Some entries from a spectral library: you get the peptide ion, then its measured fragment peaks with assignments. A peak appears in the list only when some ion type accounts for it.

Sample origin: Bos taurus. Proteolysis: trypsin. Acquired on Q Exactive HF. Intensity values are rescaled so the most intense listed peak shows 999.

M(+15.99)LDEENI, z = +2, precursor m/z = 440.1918
84.045,230 <imm. E-H2O>
86.097,999 <imm. L/I>
87.055,146 <imm. N>
102.056,157 <imm. E>
132.102,163 <y1>
233.129,95 <a2>
261.127,118 <b2>
505.201,102 <b4>
Confidence: 0.95

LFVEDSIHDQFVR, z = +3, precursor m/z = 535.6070
120.081,999 <imm. F>
158.092,31 <y1-NH3>
173.128,39 <internal-SI-CO>
175.119,212 <y1>
201.123,191 <internal-SI>
203.067,49 <internal-DS>
219.149,221 <internal-FV-CO>
227.065,26 <internal-ED-H2O>
229.118,127 <internal-VE>
233.164,970 <a2>
245.076,27 <internal-ED>
247.143,81 <internal-FV>
253.091,27 <internal-HD>
261.160,362 <b2>
274.185,46 <y2>
314.098,44 <internal-EDS-H2O>
332.108,52 <internal-EDS>
344.145,44 <internal-VED>
360.229,23 <b3>
401.204,296 <y6++>
421.253,68 <y3>
431.176,89 <internal-VEDS>
457.744,87 <y7++>
501.260,206 <y8++>
549.314,252 <y4>
558.776,236 <y9++>
614.290,237 <y10-H2O++>
623.296,307 <y10++>
663.818,47 <y11-H2O++>
664.338,369 <y5>
672.829,608 <y11++>
746.365,146 <y12++>
801.398,569 <y6>
914.480,77 <y7>
1001.522,112 <y8>
1116.544,168 <y9>
1245.590,118 <y10>
Confidence: 0.99

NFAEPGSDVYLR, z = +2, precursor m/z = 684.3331
102.056,99 <imm. E>
120.081,215 <imm. F>
136.075,118 <imm. Y>
175.120,145 <y1>
219.114,62 <internal-FA>
234.124,522 <a2>
262.118,554 <b2>
288.205,65 <y2>
316.131,88 <b3-NH3>
333.155,439 <b3>
453.736,122 <y8++>
550.331,109 <y4>
906.466,999 <y8>
1035.510,153 <y9>
1106.551,225 <y10>
Confidence: 0.99

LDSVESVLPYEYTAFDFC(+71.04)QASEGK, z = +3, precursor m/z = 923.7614
191.118,117 <internal-AF-CO>
201.123,240 <a2>
204.134,376 <y2>
213.160,111 <internal-VL>
219.113,107 <internal-AF>
229.118,206 <b2>
233.129,183 <internal-PY-CO>
261.123,255 <internal-PY>
263.103,110 <internal-FD>
298.138,331 <b3-H2O>
315.167,129 <y3-H2O>
316.151,347 <b3>
333.176,166 <y3>
390.167,581 <internal-PYE>
397.206,243 <b4-H2O>
415.216,160 <b4>
420.209,425 <y4>
491.245,346 <y5>
503.249,130 <internal-LPYE>
544.254,134 <b5>
553.229,222 <internal-PYEY>
619.300,248 <y6>
637.273,140 <y11++>
712.349,262 <b7-H2O>
725.311,108 <internal-PYEYTA>
730.358,259 <b7>
793.353,500 <y7>
843.444,174 <b8>
940.416,520 <y8>
954.911,150 <y16-H2O++>
963.908,149 <y16++>
1020.444,106 <y17++>
1055.441,677 <y9>
1202.511,999 <y10>
1232.596,143 <b11>
1273.549,555 <y11>
1537.661,210 <y13>
Confidence: 0.99

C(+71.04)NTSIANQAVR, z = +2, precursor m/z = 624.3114
147.059,413 <a1>
175.118,202 <y1>
272.070,200 <b2-NH3>
289.096,691 <b2>
345.225,302 <y3>
587.322,330 <y5>
615.801,204 <precursor-NH3++>
658.360,999 <y6>
771.442,608 <y7>
858.475,830 <y8>
959.526,571 <y9>
Confidence: 0.99